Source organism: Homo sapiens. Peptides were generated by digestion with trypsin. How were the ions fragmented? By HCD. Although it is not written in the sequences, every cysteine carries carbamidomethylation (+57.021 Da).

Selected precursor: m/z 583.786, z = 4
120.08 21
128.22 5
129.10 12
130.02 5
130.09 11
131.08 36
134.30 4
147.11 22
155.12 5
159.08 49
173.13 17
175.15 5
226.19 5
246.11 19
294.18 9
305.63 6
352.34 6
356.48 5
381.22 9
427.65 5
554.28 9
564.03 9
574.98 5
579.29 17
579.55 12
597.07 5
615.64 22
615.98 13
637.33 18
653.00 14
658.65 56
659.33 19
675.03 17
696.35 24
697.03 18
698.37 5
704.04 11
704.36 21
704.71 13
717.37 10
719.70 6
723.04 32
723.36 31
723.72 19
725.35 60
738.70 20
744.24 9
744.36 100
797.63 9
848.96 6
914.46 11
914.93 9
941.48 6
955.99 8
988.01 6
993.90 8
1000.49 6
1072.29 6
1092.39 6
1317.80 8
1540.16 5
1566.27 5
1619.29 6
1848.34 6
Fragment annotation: 147.11 (y1 +K), 294.18 (y2 +F), 381.22 (y3 +S), 615.64 (y14(3+)), 658.65 (y15(3+) +E), 696.35 (y16(3+) +L), 725.35 (y17(3+) +S), 744.36 (y18(3+) +G), 159.08 (b2 +TG), 246.11 (b3 +S), 129.10 (y1-H2O), 130.09 (y1-NH3), 131.08 (a2), 579.29 (precursor-H2O(4+)), 120.08 (imm(F)), 579.55 (precursor-H2O(4+)+i)
Call: TGSLEEM[Oxidation]TQRLREFQESFK
Estimated confidence: 90%
Mods: oxidation on M7 | Elemental formula: C99H158N28O35S | Share of listed intensity explained: 50% | Bonds covered: 8 of 18 | Protein: Microtubule-actin cross-linking factor 1, isoforms 1/2/3/4/5 (MACF1, Q9UPN3) | Species: Homo sapiens | Precursor neutral mass: 2331.115 Da | Order not shown by the fragments: E6-E16